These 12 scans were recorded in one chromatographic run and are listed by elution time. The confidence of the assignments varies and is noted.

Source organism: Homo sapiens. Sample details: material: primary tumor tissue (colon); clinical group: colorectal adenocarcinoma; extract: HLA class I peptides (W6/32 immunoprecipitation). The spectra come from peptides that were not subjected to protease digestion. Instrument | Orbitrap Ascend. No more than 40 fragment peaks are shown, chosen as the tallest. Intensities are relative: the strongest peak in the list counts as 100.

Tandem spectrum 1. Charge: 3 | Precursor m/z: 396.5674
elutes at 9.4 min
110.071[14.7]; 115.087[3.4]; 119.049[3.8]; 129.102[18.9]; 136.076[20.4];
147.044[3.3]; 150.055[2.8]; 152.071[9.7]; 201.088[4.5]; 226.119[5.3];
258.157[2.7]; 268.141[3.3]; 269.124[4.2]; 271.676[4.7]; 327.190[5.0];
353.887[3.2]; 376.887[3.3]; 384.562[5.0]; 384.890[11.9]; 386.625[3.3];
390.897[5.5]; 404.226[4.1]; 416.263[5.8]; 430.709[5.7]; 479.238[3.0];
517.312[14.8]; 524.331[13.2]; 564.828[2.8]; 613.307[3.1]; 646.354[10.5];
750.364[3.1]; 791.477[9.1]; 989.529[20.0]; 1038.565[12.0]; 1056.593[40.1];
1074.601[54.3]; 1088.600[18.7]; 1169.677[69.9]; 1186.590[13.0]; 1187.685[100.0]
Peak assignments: 416.263 (y3+), 517.312 (y4+), 646.354 (y5+), 271.676 (b4++), 1056.593 (b8+), 268.141 (b2-H2O+), 269.124 (b2-NH3+), 524.331 (b4-H2O+), 327.190 (b5-H2O++), 258.157 (a2+), 1187.685 (p+)
Candidates, best first:
1. ERKKETQRL: good
Molecular formula: C49H90N18O16; Monoisotopic mass: 1186.6782 Da; Precursor mass error: +1.8 ppm; Share of listed intensity explained: 38%; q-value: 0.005; Protein match: Coiled-coil domain-containing protein 124 (CCDC124, Q96CT7)

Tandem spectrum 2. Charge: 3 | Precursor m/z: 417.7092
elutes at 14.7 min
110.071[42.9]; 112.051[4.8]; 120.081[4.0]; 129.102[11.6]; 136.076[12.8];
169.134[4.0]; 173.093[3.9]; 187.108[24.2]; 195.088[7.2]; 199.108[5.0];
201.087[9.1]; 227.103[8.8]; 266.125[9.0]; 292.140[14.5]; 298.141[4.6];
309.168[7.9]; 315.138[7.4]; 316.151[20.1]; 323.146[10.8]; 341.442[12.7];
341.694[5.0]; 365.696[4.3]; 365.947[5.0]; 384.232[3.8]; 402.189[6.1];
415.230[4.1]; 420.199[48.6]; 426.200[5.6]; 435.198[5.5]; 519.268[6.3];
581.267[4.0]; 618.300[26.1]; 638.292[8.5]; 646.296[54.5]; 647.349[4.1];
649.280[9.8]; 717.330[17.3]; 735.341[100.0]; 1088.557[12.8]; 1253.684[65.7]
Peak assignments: none made
Candidates, best first: no confident match

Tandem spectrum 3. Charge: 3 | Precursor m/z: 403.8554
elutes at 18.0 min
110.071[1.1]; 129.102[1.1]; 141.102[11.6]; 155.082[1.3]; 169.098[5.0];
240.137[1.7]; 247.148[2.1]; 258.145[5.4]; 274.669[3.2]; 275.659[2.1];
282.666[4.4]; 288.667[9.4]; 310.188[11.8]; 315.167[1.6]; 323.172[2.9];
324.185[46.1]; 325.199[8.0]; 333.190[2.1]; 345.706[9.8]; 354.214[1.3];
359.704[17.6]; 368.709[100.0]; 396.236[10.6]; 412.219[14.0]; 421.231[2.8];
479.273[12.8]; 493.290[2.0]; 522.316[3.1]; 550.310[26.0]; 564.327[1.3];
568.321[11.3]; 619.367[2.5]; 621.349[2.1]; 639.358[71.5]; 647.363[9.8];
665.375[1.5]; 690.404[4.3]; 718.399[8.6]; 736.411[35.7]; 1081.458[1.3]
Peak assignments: none made
Candidates, best first: no peptide assigned
Seems to contain ions of: APARPGPAA (2+), giving 169.098 (b2+), 258.145 (y3+), 315.167 (y4+), 396.236 (b4+), 412.219 (y5+), 493.290 (b5+), 550.310 (b6+), 568.321 (y6+), 639.358 (y7+), 647.363 (b7+), 718.399 (b8+), 736.411 (y8+)

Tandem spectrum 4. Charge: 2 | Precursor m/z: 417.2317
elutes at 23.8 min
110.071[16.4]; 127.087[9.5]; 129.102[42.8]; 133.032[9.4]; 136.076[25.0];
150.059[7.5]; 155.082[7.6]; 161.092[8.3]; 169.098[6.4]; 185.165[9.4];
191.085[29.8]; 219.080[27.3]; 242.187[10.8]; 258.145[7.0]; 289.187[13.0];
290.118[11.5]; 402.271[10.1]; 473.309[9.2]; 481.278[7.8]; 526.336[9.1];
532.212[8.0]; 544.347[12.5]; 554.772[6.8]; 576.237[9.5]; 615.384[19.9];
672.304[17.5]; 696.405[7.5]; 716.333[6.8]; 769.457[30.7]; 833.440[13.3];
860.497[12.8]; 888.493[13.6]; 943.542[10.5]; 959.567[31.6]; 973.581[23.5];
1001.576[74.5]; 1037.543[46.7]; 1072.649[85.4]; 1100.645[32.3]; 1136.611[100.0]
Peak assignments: 289.187 (y3+), 544.347 (y6+), 615.384 (y7+), 219.080 (b2+), 290.118 (b3+), 129.102 (y1-H2O+), 155.082 (b2-CH4SO+), 481.278 (b6-CH4SO+), 191.085 (a2+)
Candidates, best first:
1. M(+15.99)AALAAAAK: fair

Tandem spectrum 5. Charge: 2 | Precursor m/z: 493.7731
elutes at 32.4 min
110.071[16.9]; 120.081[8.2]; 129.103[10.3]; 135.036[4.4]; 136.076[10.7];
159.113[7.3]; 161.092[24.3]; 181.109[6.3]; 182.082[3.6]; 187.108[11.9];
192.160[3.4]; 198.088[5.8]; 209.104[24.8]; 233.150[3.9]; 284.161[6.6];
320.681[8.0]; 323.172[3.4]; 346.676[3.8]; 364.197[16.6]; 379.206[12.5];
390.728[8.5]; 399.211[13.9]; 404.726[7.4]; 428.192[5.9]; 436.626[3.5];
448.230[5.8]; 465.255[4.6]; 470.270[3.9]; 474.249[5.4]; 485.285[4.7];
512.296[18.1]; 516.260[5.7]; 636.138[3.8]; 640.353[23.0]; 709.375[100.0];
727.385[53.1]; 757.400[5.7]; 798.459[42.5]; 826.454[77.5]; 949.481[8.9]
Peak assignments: 161.092 (y2+), 399.211 (b3+), 512.296 (b4+), 640.353 (b5+), 320.681 (b5++), 727.385 (b6+), 364.197 (b6++), 826.454 (b7+), 709.375 (b6-H2O+), 404.726 (b7-H2O++), 798.459 (a7+), 159.113 (int. SV-CO), 187.108 (int. SV)
Candidates, best first:
1. RNQLQSVAA: good
Molecular formula: C40H71N15O14; Monoisotopic mass: 985.5305 Da; Precursor mass error: +1.2 ppm; Share of listed intensity explained: 68%; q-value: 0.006; Protein match: E3 ubiquitin-protein ligase UBR4 (UBR4, Q5T4S7)

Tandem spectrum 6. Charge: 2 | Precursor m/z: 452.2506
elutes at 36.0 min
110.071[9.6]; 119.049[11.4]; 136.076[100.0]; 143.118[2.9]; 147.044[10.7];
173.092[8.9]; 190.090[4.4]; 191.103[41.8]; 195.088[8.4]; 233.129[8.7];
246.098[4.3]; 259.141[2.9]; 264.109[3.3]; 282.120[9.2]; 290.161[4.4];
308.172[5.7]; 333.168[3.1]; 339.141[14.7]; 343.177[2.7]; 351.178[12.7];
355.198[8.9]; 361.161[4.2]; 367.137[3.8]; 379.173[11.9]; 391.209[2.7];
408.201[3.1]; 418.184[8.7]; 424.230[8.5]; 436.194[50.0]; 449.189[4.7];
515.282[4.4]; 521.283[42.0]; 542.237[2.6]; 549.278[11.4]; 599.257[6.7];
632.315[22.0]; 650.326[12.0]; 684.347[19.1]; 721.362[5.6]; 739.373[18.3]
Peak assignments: none made
Candidates, best first: unassigned

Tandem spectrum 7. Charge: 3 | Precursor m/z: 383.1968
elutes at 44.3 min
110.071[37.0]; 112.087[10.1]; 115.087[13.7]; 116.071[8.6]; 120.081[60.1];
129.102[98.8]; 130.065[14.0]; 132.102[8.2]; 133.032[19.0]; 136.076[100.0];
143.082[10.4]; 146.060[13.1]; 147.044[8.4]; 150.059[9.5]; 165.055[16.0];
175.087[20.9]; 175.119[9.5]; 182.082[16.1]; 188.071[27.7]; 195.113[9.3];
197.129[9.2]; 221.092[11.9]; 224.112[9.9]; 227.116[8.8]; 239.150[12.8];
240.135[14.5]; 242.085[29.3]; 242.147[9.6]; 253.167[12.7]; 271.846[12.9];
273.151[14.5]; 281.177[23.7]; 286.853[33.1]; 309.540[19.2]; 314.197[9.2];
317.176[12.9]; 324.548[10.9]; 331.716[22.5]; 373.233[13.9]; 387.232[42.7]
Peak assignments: none made
Candidates, best first: not identified

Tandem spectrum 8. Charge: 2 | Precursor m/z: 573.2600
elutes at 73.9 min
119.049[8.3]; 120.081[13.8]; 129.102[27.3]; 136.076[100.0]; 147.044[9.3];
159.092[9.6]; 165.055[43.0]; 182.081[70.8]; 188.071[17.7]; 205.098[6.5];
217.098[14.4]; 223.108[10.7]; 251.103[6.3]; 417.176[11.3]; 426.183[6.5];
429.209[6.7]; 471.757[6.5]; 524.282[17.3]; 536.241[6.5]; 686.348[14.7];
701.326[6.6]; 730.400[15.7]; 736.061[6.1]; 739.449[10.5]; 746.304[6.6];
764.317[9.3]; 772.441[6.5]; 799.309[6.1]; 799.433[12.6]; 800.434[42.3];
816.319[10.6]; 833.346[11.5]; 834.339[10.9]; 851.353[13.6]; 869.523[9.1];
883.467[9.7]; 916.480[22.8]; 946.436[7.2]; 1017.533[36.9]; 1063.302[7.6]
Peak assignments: 182.081 (y1+), 251.103 (b2+), 536.241 (b5+), 764.317 (b8+), 851.353 (b9+), 746.304 (b8-H2O+), 833.346 (b9-H2O+), 946.436 (b10-H2O+), 223.108 (a2+), 136.076 (immonium Y)
Candidates, best first:
1. YSDGLGGNSLY: good
Molecular formula: C50H72N12O19; Monoisotopic mass: 1144.5037 Da; Precursor mass error: +1.6 ppm; Share of listed intensity explained: 36%; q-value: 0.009; Protein match: Pre-B-cell leukemia transcription factor 3 (PBX3, P40426)

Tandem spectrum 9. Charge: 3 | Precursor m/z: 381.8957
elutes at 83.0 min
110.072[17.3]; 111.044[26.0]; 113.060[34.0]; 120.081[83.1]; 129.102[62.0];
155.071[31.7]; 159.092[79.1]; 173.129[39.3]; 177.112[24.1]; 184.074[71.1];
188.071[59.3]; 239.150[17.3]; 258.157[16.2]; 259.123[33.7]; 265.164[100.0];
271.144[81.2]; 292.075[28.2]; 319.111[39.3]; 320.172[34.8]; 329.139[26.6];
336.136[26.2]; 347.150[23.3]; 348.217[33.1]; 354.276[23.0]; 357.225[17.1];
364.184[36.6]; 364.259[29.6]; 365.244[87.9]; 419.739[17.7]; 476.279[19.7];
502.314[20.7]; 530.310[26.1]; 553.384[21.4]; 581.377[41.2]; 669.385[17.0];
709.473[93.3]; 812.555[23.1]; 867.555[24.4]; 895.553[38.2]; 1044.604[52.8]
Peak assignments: 336.136 (y2+), 1044.604 (y8+), 357.225 (b3+), 173.129 (a2+), 159.092 (immonium W)
Candidates, best first:
1. VTRLPIKWM: fair

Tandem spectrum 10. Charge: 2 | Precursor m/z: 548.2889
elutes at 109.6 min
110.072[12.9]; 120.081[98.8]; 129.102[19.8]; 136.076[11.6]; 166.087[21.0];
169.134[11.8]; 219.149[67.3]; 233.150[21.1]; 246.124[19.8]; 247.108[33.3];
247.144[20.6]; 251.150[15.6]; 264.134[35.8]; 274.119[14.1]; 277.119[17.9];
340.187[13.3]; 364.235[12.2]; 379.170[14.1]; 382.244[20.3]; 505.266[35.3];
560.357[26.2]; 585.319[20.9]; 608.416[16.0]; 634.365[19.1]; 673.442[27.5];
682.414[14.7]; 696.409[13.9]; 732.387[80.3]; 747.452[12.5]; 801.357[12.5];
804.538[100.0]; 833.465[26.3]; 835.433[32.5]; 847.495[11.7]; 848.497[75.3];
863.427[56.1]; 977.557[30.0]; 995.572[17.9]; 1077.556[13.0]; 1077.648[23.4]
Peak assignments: 233.150 (y2+), 585.319 (b5+), 732.387 (b6+), 863.427 (b7+), 835.433 (a7+), 120.081 (immonium F)
Candidates, best first:
1. RSMPLFMTL: fair

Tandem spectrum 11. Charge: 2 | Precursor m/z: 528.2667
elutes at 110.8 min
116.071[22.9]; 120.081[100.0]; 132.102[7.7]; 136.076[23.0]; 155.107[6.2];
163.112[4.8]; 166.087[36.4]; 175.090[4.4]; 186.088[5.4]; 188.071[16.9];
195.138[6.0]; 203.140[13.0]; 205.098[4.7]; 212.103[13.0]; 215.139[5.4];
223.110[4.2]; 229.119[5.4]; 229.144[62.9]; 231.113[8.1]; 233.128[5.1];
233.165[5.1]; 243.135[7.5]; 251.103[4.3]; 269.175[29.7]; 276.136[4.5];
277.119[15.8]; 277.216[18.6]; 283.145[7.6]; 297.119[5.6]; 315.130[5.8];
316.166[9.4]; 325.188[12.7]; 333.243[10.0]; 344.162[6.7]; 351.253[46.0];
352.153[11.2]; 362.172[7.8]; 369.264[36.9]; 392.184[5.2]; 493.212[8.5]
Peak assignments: none made
Candidates, best first: unassigned

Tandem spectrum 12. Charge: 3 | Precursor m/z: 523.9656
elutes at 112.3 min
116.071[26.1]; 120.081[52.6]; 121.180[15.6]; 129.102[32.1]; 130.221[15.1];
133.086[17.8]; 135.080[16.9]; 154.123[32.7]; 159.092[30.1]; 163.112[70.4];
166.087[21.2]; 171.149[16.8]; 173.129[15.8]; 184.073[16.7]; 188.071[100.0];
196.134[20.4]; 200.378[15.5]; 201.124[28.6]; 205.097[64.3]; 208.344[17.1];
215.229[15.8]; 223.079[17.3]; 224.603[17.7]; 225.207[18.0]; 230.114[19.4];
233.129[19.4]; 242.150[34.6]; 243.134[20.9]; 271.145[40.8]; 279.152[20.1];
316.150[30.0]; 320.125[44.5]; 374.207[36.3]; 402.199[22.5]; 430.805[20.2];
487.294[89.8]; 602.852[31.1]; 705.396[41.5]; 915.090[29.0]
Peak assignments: none made
Candidates, best first: none found